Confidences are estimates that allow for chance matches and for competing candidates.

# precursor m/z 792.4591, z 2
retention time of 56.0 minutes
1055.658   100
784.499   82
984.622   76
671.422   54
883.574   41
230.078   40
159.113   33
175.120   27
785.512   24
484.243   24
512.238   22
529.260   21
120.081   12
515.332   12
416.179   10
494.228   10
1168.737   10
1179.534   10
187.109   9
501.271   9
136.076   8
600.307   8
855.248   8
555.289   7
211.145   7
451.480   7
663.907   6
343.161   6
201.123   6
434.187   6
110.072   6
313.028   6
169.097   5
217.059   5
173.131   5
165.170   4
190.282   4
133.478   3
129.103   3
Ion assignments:
175.120,y(1)
515.332,y(4)
671.422,y(6)
784.499,y(7)
883.574,y(8)
984.622,y(9)
1055.658,y(10)
1168.737,y(11)
187.109,b(2)
416.179,b(4)
529.260,b(5)
600.307,b(6)
169.097,b(2)-H2O
512.238,b(5)-NH3
159.113,a(2)
501.271,a(5)
201.123,int TV
230.078,int DN
343.161,int DNL
Shortlist:
#1 SVDNLATVIGVNLIR [0.99]
Modified residues: none; Theoretical neutral mass: 1582.9043 Da; Error: -0.4 ppm; Explained intensity: 78%; Bonds covered: 9 of 14; Source protein: Rho GTPase-activating protein 25 (ARHGAP25, P42331); Position in protein: 308-322; Observed mass: 1582.904 Da

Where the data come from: Source species: Homo sapiens. The method of fragmentation was HCD.